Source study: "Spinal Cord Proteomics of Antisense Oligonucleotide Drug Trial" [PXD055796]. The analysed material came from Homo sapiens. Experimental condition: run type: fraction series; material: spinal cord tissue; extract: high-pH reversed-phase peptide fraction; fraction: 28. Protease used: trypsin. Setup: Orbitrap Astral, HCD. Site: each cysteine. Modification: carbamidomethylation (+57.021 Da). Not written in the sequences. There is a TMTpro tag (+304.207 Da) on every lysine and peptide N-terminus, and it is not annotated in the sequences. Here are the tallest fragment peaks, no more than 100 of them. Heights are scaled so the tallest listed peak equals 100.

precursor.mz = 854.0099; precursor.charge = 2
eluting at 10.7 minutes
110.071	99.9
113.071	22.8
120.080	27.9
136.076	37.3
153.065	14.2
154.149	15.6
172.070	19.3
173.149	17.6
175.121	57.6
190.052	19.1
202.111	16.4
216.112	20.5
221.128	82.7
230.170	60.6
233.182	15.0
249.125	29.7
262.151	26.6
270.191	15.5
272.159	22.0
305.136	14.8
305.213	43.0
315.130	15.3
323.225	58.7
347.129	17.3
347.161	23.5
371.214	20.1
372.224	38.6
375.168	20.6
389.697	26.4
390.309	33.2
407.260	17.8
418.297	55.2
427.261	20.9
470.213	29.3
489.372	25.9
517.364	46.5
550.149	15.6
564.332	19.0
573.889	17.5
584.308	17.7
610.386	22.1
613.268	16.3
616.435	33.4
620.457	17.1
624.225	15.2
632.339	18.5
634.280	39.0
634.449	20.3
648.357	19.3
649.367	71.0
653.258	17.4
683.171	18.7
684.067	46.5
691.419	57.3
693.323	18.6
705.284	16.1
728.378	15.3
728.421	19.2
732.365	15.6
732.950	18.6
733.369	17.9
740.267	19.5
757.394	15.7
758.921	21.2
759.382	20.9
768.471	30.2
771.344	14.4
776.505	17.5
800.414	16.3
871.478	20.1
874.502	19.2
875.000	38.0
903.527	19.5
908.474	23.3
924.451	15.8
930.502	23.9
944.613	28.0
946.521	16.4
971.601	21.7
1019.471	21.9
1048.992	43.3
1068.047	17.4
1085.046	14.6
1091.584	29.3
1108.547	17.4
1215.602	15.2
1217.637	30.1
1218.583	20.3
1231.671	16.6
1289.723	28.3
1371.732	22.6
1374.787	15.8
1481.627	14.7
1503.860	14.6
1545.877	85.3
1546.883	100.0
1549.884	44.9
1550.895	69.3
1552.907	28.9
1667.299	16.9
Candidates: {"LVVSQLNPYTLR": "99%"}
Chemical formula: C72[13C]7H132N18[15N]2O21
Protein: Adhesion G protein-coupled receptor L1 (ADGRL1, O94910)
Location: 290-301
Protein's organism: Homo sapiens
Order not shown by the fragments: S4-L6, P8-L11
What each peak is:
immonium Y 136.076
y1 175.121
y2-H2O 270.191
intact tag 305.213
y3-NH3 372.224
a1 390.309
b1 418.297
a2 489.372
b2 517.364
b3 616.435
y5-NH3 632.339
y5 649.367
b6 944.613
y9 1091.584
y11 1289.723